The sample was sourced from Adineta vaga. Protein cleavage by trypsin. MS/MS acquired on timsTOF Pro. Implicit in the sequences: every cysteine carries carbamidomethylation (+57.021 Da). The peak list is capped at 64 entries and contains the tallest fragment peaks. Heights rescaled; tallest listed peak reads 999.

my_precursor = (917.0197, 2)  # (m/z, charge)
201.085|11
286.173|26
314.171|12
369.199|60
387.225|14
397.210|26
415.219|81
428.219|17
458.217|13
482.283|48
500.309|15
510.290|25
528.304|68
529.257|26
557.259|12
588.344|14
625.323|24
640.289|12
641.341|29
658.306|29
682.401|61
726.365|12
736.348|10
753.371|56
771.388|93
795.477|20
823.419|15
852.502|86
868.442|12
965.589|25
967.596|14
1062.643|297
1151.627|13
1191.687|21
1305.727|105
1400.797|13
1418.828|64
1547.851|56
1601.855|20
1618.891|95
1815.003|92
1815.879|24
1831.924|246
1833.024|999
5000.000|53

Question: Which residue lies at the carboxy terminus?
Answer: Residue: arginine (R).

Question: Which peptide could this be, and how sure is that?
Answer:
#1 TIAEINEPLGLSLIGHR [confident]

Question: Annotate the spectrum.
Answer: 369.20 = y3, 482.28 = y4, 682.40 = y6, 795.48 = y7, 852.50 = y8, 965.59 = y9, 1062.64 = y10, 1191.69 = y11, 1305.73 = y12, 1418.83 = y13, 1547.85 = y14, 1618.89 = y15, 286.17 = b3, 415.22 = b4, 528.30 = b5, 771.39 = b7, 868.44 = b8, 1151.63 = b11, 1400.80 = y13-H2O, 1601.86 = y15-NH3, 397.21 = b4-H2O, 510.29 = b5-H2O, 625.32 = b6-NH3, 753.37 = b7-H2O, 387.23 = a4, 500.31 = a5, 1833.02 = prec, 201.09 = AE internal, 314.17 = IAE internal

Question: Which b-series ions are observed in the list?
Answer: b3, b4, b5, b7, b8 and b11.